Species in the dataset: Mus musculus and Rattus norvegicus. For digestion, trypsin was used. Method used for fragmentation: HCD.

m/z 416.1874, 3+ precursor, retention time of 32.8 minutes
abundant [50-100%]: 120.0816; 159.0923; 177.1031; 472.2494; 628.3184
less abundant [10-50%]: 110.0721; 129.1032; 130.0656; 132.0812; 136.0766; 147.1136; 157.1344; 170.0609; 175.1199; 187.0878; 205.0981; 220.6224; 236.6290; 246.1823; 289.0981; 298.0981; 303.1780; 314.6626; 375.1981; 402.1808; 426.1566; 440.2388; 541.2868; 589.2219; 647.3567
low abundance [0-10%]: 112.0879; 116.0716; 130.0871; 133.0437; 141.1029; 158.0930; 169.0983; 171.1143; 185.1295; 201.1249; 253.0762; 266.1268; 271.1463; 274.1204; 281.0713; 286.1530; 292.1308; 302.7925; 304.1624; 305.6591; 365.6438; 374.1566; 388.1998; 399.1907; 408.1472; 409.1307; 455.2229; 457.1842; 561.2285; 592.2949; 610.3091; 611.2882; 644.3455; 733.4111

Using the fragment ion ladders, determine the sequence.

Precursor at m/z 416.1874 and 3+, hence neutral mass 1245.540 Da.

y fragments, read from the C-terminus, starting with one water and one proton (19.018):
y1 175.1199: +156.1021 = R
y2 304.1624: +129.0425 = E
y3 375.1981: +71.0357 = A
y4 472.2494: +97.0513 = P
From the last y ion to the whole peptide (MH+): 774.30 = a stretch of undetermined residues

b series, reading in from the N-terminus, initial value a proton (1.007):
b2 298.0981: +297.0908 = possibly C(+57.02) + H
b3 426.1566: +128.0585 = Q
b4 589.2219: +163.0653 = Y

Joining the ladders at b 589.2219 and y 472.2494: 186.08 = W

These singly charged ions give only part of the sequence: [gap 297.0908]QYWPAER.

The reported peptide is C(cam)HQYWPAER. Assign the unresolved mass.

297.0908 = C(cam)H (calculated 297.090)
Calculated mass 1245.535 Da; observed 1245.540 Da.

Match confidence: confident
Fragment matches:
imm(H) 110.0721
imm(R-NH3) 112.0879
a1 133.0437
imm(Y) 136.0766
internal-PA-CO 141.1029
y1-NH3 158.0930
imm(W) 159.0923
internal-PA 169.0983
y1 175.1199
y4++ 236.6290
internal-HQ 266.1268
y2-H2O 286.1530
internal-QY 292.1308
b2 298.0981
y2 304.1624
y3 375.1981
b3-H2O 408.1472
b3-NH3 409.1307
b3 426.1566
y4-NH3 455.2229
y4 472.2494
a4 561.2285
b4 589.2219